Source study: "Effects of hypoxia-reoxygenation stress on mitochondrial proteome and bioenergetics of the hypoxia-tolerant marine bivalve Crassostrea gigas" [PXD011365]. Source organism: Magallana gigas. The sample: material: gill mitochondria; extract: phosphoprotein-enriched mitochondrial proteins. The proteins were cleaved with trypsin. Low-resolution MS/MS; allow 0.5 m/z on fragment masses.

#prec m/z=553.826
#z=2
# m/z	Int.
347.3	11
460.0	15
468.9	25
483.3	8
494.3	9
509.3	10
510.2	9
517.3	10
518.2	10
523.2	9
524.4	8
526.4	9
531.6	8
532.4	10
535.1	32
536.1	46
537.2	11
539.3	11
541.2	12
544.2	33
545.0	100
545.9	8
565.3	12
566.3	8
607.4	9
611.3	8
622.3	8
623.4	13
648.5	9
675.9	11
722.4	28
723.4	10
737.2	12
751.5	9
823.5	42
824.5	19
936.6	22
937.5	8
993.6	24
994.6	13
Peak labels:
  347.3 y3 +SLK
  607.4 y5 +FI
  722.4 y6 +D
  823.5 y7 +T
  936.6 y8 +L
  468.9 y8 2+
  993.6 y9 +G
  483.3 b5-NH3
  545.0 prec-H2O 2+
  723.4 y6 13C
  824.5 y7 13C
  937.5 y8 13C
  994.6 y9 13C
Ranking:
* IGLTDFISLK | high, 99%
Calculated monoisotopic mass: 1105.6383 Da | Bond coverage: 6 of 9 | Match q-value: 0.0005 | Residues whose order the peaks leave open: F6-I7, S8-K10